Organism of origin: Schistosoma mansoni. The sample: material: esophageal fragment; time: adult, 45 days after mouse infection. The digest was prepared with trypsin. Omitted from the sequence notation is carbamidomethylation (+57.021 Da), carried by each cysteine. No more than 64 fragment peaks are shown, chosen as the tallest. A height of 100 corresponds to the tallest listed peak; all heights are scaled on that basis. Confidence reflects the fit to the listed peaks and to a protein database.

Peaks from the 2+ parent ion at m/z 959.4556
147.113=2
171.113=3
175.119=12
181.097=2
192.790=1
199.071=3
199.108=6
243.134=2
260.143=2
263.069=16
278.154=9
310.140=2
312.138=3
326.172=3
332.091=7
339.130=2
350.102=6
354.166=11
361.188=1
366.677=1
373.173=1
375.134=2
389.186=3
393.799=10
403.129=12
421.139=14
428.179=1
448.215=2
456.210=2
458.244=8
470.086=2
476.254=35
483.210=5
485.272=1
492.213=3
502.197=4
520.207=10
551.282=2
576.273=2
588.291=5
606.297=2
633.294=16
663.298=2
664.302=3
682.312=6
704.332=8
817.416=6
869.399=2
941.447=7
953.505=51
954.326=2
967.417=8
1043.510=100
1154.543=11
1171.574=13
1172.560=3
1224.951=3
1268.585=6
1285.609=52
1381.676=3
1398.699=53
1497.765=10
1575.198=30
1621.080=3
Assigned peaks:
ion	m/z
y1 +R	175.119
y4 +SAD	448.215
y5 +Q	576.273
y7 +AG	704.332
y8 +L	817.416
y10 +PE	1043.510
y11 +Q	1171.574
y13 +LN	1398.699
y14 +V	1497.765
b2 +M(ox)D	263.069
b3 +S	350.102
b4 +A	421.139
b5 +V	520.207
b6 +L	633.294
b12	1285.609
y11-NH3	1154.543
y13-NH3	1381.676
b2-CH4SO	199.071
b3-H2O	332.091
b4-H2O	403.129
b5-CH4SO	456.210
b5-H2O	502.197
b12-NH3	1268.585
a5	492.213
AV internal	171.113
EL internal	243.134
DSAV internal	373.173
Hits:
1. M(ox)DSAVLNQPELAGQSADR - 99%
Chemical formula: C77H128N24O31S | Residues whose order the peaks leave open: M1-D2, P9-E10, S15-D17